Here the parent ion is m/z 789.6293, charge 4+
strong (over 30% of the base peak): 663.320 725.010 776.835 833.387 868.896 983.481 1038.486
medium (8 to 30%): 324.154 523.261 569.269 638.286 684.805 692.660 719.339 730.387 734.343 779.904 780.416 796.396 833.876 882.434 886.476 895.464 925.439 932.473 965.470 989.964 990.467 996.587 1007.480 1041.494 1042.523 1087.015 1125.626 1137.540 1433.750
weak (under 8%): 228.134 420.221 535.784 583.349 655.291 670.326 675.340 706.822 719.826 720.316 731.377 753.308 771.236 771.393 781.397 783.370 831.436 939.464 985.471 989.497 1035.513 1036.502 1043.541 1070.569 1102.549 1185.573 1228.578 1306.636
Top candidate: YKENFTVTPPEIALNEGDDRIN(deam)DGQYR
Reliability: 98%
PTMs: deamidation on N22 | Calculated mass: 3154.4843 Da | Mass error: +1.2 ppm | Precursor neutral mass: 3154.488 Da
Peak assignments: y4 at 523.261, y5 +D at 638.286, y6 +N(deam) at 753.308, y9 +DRI at 1137.540, y9(2+) at 569.269, y11(2+) +GD at 655.291, y12(2+) +E at 719.826, y13(2+) +N at 776.835, y14(2+) +L at 833.387, y15(2+) +A at 868.896, y16(2+) +I at 925.439, y17(2+) +E at 989.964, y18(2+) +P at 1038.486, y18(3+) at 692.660, y19(2+) +P at 1087.015, y19(3+) at 725.010, b6 at 783.370, b7 +V at 882.434, b8 +T at 983.481, b11 +PPE at 1306.636, y22-H2O(2+) at 1228.578, b8-H2O at 965.470, internal-LN at 228.134, internal-PPE at 324.154, y17(2+)+i at 990.467

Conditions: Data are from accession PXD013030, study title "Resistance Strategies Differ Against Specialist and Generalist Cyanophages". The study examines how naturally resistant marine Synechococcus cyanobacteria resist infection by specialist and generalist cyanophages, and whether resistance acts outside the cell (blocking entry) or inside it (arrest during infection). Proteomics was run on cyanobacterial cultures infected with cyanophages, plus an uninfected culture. Experimental condition: organism: Synechococcus; treatment: cyanophage infection. Protein cleavage by trypsin. How were the spectra acquired? On Q Exactive, using HCD.